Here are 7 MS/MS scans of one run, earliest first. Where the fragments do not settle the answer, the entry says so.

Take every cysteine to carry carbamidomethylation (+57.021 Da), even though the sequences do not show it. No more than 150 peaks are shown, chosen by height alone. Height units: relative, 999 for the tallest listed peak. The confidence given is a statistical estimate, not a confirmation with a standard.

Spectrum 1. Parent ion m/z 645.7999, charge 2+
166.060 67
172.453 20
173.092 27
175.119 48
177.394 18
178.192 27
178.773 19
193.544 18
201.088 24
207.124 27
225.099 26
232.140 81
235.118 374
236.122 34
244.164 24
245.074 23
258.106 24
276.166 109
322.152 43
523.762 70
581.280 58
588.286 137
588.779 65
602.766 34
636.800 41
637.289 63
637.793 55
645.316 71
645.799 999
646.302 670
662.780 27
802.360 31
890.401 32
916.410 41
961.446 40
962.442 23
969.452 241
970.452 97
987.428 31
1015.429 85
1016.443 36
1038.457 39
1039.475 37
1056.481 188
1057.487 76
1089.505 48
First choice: unassigned

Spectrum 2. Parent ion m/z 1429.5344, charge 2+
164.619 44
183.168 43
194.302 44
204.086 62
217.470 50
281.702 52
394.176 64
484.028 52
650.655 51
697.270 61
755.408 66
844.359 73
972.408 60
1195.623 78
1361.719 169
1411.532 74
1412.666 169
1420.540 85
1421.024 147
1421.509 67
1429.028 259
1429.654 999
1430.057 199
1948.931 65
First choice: unassigned

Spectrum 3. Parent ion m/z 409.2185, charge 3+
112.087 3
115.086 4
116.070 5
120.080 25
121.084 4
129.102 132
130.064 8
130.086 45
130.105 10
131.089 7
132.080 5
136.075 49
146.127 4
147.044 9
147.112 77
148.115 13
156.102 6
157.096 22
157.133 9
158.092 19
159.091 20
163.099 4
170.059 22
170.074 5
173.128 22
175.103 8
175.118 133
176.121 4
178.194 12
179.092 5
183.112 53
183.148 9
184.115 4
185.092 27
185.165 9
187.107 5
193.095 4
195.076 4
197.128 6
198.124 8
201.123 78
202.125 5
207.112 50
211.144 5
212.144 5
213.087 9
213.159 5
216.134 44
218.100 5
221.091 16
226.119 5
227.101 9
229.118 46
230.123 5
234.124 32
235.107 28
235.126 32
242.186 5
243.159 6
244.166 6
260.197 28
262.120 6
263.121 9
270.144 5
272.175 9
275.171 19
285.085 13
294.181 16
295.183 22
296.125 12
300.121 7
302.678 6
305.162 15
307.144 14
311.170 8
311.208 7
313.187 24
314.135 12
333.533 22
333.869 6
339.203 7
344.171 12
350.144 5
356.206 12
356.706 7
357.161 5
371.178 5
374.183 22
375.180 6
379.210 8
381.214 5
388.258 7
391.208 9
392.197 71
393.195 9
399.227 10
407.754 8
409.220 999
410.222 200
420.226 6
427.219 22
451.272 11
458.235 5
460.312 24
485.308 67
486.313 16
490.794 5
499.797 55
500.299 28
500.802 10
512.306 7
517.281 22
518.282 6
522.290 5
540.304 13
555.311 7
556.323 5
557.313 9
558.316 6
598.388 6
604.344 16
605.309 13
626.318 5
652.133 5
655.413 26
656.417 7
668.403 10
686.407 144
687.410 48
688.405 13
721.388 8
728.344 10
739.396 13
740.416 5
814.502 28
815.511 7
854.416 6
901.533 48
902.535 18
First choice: unassigned

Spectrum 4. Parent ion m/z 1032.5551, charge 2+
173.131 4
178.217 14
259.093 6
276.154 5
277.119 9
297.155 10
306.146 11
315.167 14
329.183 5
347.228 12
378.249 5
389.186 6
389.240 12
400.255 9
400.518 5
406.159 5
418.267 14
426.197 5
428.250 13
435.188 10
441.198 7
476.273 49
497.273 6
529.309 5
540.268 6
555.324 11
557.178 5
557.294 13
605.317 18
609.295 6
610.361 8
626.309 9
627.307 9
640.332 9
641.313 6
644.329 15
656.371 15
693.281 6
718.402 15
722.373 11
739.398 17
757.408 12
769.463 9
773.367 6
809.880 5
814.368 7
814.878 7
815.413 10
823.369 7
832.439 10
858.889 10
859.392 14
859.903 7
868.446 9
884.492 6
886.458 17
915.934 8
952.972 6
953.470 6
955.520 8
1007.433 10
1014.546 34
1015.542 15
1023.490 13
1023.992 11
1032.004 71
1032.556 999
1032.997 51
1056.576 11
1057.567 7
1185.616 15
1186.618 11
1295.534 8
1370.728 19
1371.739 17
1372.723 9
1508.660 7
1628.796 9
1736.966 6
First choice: unassigned

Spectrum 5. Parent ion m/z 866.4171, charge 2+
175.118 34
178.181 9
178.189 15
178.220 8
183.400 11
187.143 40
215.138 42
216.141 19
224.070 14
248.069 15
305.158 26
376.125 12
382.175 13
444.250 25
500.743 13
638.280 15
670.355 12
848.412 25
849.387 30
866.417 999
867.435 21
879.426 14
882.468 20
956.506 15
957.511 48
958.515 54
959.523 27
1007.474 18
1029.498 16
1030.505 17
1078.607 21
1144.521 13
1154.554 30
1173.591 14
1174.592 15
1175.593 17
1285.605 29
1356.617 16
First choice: unidentified

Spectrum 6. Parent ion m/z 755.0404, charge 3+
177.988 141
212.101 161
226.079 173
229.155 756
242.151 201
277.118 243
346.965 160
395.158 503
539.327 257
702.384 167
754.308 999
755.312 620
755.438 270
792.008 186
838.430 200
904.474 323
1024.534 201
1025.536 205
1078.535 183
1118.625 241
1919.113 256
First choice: none found

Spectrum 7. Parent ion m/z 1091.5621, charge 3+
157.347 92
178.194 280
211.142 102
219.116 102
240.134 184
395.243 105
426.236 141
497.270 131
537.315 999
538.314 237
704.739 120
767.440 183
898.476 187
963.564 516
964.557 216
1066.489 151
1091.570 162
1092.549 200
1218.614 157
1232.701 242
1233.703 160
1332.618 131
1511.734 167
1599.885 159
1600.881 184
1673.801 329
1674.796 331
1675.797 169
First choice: unassigned

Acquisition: The analysed material came from Homo sapiens. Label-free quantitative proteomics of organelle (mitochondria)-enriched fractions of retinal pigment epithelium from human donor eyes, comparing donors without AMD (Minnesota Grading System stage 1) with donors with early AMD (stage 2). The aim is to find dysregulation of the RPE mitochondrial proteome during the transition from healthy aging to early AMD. Experimental condition: material: retinal pigment epithelium, organelle-enriched fraction; clinical group: early AMD (Minnesota Grading System stage 2). Cleaved with trypsin. Instrument = Orbitrap Fusion Lumos.